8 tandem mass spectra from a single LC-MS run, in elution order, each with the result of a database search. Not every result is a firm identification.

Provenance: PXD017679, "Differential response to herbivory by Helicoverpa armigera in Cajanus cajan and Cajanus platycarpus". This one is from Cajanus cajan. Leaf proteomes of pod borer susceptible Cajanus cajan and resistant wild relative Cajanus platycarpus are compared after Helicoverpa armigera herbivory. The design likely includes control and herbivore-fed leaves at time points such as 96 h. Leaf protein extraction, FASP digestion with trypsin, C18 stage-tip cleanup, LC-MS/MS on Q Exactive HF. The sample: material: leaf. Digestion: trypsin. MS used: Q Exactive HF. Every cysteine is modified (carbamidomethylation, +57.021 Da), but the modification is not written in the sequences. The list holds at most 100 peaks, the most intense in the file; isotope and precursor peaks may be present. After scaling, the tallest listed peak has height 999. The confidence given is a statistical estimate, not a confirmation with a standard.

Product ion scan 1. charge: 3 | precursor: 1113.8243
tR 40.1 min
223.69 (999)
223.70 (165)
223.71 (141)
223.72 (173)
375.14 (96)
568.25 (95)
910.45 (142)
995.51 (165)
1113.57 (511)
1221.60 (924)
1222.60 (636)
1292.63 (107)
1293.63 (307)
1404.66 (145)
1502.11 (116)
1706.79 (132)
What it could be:
1. IGEHMSGGSSGGSSAGGSQGGGDQAPEAEYEEVKK via the M+2 peak 0.60
Assignments: 568.25 b5, 995.51 y8, 1221.60 y10, 1222.60 y10 13C, 1292.63 y11, 1293.63 y11 13C, 1706.79 y16

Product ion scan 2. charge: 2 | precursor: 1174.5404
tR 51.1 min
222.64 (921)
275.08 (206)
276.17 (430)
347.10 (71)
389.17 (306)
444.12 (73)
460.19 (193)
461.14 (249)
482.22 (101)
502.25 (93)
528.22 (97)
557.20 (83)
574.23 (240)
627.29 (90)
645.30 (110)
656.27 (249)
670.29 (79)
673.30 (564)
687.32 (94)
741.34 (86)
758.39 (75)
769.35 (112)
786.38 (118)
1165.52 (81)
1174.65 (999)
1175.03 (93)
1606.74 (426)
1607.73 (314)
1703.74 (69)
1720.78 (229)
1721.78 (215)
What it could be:
1. EFNHVNPQDDEEGKVFADTR via the M+1 peak 0.60
Assignments: 276.17 y2, 528.22 b4, 627.29 b5, 741.34 b6, 1165.52 precursor-NH3(2+), 1606.74 y14, 1607.73 y14 13C, 1703.74 y15-NH3, 1720.78 y15, 1721.78 y15 13C

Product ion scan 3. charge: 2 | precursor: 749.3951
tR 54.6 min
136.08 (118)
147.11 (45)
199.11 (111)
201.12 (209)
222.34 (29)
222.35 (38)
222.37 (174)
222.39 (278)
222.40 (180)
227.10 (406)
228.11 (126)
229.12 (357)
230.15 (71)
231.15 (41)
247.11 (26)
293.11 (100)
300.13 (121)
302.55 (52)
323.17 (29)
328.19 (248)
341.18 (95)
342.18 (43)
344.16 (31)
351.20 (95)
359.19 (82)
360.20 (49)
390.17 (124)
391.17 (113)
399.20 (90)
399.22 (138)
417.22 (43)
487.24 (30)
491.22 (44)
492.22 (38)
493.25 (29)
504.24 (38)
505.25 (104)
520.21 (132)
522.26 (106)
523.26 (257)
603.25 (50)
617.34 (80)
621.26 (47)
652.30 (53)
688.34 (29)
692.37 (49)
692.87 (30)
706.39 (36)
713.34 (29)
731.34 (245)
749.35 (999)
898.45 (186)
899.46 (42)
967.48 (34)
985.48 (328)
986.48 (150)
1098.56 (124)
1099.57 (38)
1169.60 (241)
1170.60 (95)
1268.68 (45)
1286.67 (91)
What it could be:
1. DLVALSGSHSIGQGR via the M+1 peak 0.99
Modifications: none
Share of listed intensity explained: 32%
Bonds covered: 8 of 14
Residues the ladder does not order: D1-L2, G7-H9, G12-R15
Assignments: 201.12 a2, 229.12 b2, 328.19 b3, 399.22 b4, 417.22 y4, 493.25 y10(2+), 617.34 y6, 898.45 y9, 899.46 y9 13C, 967.48 b10, 985.48 y10, 986.48 y10 13C, 1098.56 y11, 1099.57 y11 13C, 1169.60 y12, 1170.60 y12 13C, 1268.68 y13

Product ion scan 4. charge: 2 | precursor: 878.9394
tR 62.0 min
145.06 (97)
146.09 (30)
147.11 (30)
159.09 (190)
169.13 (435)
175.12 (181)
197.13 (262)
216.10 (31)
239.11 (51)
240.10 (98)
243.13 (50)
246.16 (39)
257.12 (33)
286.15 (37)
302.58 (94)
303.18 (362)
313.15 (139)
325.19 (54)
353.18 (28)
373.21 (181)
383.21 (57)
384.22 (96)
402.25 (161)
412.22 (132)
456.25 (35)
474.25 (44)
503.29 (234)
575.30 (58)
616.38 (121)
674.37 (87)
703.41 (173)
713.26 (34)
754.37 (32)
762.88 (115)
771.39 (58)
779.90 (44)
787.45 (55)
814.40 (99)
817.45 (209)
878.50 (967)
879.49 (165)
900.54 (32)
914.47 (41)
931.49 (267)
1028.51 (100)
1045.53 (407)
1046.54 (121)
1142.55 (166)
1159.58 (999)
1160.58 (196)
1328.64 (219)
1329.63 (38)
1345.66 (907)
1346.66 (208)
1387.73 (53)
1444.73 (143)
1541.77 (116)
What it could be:
1. SGAPVWNNNNSLTVGAR 0.99
Modifications: none
Share of listed intensity explained: 76%
Bonds covered: 15 of 16
Residues the ladder does not order: S1-G2
Assignments: 145.06 b2, 159.09 Imm-W, 169.13 int PV-CO, 175.12 y1, 197.13 int PV, 216.10 b3, 246.16 y2, 286.15 y3-NH3, 303.18 y3, 313.15 b4, 325.19 int GAPV, 383.21 int PVW, 384.22 a5, 402.25 y4, 412.22 b5, 503.29 y5, 616.38 y6, 703.41 y7, 762.88 y14-NH3(2+), 771.39 y14(2+), 817.45 y8, 914.47 y9-NH3, 931.49 y9, 1028.51 y10-NH3, 1045.53 y10, 1046.54 y10 13C, 1142.55 y11-NH3, 1159.58 y11, 1160.58 y11 13C, 1328.64 y12-NH3, 1329.63 y12-NH3 13C, 1345.66 y12, 1346.66 y12 13C, 1444.73 y13, 1541.77 y14

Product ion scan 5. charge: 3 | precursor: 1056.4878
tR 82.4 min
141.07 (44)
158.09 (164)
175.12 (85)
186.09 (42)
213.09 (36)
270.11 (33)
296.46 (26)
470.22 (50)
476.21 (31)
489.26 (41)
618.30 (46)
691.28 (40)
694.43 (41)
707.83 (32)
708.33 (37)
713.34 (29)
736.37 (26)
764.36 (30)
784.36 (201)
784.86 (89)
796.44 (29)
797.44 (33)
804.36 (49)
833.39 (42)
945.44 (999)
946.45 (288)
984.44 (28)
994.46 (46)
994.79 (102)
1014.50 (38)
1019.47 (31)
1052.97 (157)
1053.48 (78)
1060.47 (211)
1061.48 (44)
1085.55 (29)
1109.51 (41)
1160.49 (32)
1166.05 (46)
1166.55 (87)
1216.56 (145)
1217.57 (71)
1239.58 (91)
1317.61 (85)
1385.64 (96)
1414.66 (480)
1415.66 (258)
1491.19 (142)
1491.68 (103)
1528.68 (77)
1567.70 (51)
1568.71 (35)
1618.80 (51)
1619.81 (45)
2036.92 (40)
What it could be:
1. NAPDGSFFLLHACAHNPTGVDPTEEQWR via the M+1 peak 0.99
Modifications: only the fixed ones
Share of listed intensity explained: 77%
Bonds covered: 15 of 27
Residues the ladder does not order: N1-A2, P3-F7, A12-A14, H15-N16, G19-V20, P22-E24, Q26-W27
Assignments: 158.09 a2, 175.12 y1, 186.09 b2, 213.09 int PD, 270.11 int PDG, 470.22 int PTGVD, 489.26 y3, 618.30 y4, 707.83 y12(2+), 708.33 y12(2+) 13C, 833.39 y14(2+), 945.44 y7, 946.45 y7 13C, 984.44 y17(2+), 994.46 y26(3+), 994.79 y26(3+) 13C, 1052.97 y18(2+), 1053.48 y18(2+) 13C, 1060.47 y8, 1061.48 y8 13C, 1109.51 y19(2+), 1166.05 y20(2+), 1166.55 y20(2+) 13C, 1216.56 y10, 1217.57 y10 13C, 1239.58 y21(2+), 1317.61 y11, 1414.66 y12, 1415.66 y12 13C, 1491.19 y26(2+), 1491.68 y26(2+) 13C

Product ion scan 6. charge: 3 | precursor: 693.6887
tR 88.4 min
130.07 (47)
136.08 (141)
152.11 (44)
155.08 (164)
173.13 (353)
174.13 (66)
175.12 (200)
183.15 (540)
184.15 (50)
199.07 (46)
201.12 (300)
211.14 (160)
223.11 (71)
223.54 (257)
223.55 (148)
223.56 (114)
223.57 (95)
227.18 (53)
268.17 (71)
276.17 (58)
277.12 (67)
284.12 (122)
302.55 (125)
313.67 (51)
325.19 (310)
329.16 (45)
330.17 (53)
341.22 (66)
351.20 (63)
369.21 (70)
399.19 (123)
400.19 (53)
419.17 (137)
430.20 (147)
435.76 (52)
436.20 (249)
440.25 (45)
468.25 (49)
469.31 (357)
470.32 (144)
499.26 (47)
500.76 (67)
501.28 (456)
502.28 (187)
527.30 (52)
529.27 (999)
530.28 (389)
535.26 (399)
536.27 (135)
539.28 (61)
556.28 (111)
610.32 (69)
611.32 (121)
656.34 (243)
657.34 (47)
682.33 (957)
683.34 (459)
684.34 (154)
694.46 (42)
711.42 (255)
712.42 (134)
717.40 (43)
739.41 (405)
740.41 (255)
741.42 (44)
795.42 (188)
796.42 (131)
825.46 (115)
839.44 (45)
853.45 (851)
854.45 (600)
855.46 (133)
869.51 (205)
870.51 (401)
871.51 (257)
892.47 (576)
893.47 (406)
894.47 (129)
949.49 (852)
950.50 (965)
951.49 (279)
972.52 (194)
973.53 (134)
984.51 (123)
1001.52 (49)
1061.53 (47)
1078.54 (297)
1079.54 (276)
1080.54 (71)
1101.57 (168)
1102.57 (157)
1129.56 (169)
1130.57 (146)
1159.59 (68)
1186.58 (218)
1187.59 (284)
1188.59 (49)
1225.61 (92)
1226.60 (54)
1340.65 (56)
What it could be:
1. RGESVPLNFEGPIFVCTR via the M+1 peak 0.99
Modifications: only the fixed ones
Share of listed intensity explained: 72%
Bonds covered: 14 of 17
Residues the ladder does not order: R1-S4
Assignments: 155.08 int GP, 175.12 y1, 183.15 int PL-CO, 184.15 int PL-CO 13C, 211.14 int PL, 268.17 int GPI, 276.17 y2, 277.12 int FE, 284.12 int EGP, 313.67 b6(2+), 325.19 int PLN, 419.17 y3-NH3, 430.20 b4, 436.20 y3, 500.76 b9(2+), 501.28 a5, 502.28 a5 13C, 529.27 b5, 530.28 b5 13C, 535.26 y4, 536.27 y4 13C, 556.28 b10-H2O(2+), 682.33 y5, 683.34 y5 13C, 684.34 y5 13C2, 711.42 a7, 712.42 a7 13C, 739.41 b7, 740.41 b7 13C, 741.42 b7 13C2, 795.42 y6, 796.42 y6 13C, 825.46 a8, 853.45 b8, 854.45 b8 13C, 855.46 b8 13C2, 892.47 y7, 893.47 y7 13C, 894.47 y7 13C2, 949.49 y8, 950.50 y8 13C, 1078.54 y9, 1079.54 y9 13C, 1080.54 y9 13C2, 1101.57 a10, 1102.57 a10 13C, 1129.56 b10, 1130.57 b10 13C, 1186.58 b11, 1187.59 b11 13C, 1188.59 b11 13C2, 1225.61 y10

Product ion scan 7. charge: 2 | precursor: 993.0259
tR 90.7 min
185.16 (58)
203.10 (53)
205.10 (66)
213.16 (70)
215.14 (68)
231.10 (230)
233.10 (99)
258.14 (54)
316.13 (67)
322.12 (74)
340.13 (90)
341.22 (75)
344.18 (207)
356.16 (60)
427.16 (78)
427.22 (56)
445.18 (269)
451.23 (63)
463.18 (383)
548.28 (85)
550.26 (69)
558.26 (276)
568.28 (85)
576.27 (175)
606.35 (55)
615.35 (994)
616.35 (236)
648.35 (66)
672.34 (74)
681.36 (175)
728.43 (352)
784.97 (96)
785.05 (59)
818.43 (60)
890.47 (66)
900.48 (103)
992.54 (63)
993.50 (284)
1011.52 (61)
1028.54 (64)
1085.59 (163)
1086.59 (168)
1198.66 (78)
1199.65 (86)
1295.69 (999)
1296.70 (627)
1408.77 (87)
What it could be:
1. TMTEIIPGLQGDIPGNSIK via the M+1 peak 0.99
Modifications: none
Share of listed intensity explained: 72%
Bonds covered: 8 of 18
Residues the ladder does not order: T1-M2, T3-E4, P7-L9, G11-D12, P14-K19
Assignments: 203.10 int TE-CO, 205.10 a2, 231.10 int TE, 233.10 b2, 316.13 b3-H2O, 344.18 int TEI, 356.16 int PGNS, 445.18 b4-H2O, 463.18 b4, 548.28 a5, 558.26 b5-H2O, 568.28 int PGLQGD, 576.27 b5, 615.35 y6, 616.35 y6 13C, 648.35 y13(2+), 728.43 y7, 900.48 y9, 1011.52 y10-NH3, 1028.54 y10, 1295.69 y13, 1296.70 y13 13C, 1408.77 y14

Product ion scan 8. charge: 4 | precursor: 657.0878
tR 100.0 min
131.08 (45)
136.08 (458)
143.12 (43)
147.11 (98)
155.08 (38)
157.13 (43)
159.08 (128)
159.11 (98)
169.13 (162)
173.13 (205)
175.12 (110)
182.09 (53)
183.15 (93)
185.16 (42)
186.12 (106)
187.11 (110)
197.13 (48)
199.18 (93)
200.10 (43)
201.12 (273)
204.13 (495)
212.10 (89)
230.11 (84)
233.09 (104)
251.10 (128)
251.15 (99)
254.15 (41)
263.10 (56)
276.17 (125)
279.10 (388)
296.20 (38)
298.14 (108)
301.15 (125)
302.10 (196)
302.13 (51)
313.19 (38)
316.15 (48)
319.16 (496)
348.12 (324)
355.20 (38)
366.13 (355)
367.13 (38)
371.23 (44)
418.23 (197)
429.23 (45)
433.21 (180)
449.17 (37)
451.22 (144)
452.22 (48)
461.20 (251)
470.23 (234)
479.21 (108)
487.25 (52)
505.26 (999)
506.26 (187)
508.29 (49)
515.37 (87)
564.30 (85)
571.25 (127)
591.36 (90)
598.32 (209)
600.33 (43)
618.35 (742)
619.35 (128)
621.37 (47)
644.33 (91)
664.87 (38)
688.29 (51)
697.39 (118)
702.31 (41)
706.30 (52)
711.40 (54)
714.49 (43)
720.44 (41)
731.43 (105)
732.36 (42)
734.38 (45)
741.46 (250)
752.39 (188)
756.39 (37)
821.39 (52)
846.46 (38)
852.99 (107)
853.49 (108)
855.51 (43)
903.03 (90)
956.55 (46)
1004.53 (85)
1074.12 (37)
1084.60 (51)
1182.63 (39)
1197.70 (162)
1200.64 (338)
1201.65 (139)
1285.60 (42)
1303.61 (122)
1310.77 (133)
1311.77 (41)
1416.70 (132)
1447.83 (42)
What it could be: no reliable match